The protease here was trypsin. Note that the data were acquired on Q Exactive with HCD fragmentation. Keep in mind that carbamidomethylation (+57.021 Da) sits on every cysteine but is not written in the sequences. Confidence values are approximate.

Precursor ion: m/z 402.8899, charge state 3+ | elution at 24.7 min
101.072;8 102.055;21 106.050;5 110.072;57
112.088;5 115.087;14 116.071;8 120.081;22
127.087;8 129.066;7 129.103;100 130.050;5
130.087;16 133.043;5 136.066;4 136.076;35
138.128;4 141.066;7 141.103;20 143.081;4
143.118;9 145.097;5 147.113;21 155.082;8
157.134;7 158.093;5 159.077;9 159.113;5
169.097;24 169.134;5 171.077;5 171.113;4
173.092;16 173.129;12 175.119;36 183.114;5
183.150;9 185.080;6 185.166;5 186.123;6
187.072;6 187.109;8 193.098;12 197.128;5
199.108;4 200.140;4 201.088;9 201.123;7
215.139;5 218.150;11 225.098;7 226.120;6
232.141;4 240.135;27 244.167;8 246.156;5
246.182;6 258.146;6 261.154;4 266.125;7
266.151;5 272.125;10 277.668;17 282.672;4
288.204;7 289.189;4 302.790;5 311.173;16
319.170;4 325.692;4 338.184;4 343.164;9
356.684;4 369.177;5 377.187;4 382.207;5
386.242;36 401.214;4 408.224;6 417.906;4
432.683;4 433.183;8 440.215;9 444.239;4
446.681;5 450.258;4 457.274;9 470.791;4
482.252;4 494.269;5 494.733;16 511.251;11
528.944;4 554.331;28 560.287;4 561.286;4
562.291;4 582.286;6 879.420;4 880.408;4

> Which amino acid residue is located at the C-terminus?
Lysine, K.

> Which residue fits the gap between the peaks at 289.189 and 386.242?
With a residue mass of 97.053, proline (P) matches the gap of 97.053.

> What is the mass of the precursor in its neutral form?
(m/z − 1.00728) × 3 = 1205.648 Da.

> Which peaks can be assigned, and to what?
147.113 y(1) | 218.150 y(2) | 289.189 y(3) | 145.097 y(3) 2+ | 386.242 y(4) | 457.274 y(5) | 554.331 y(6) | 277.668 y(6) 2+ | 201.088 b(2) | 272.125 b(3) | 369.177 b(4) | 440.215 b(5) | 511.251 b(6) | 582.286 b(7) | 129.103 y(1)-H2O | 130.087 y(1)-NH3 | 200.140 y(2)-H2O | 201.123 y(2)-NH3 | 102.055 a(1) | 173.092 a(2) | 240.135 internal AAP | 266.151 internal PAP | 311.173 internal AAPA | 382.207 internal PAAAA | 408.224 internal PAPAA

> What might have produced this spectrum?
EAAPAAAAPAPAAK, firm

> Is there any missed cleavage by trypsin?
There are none.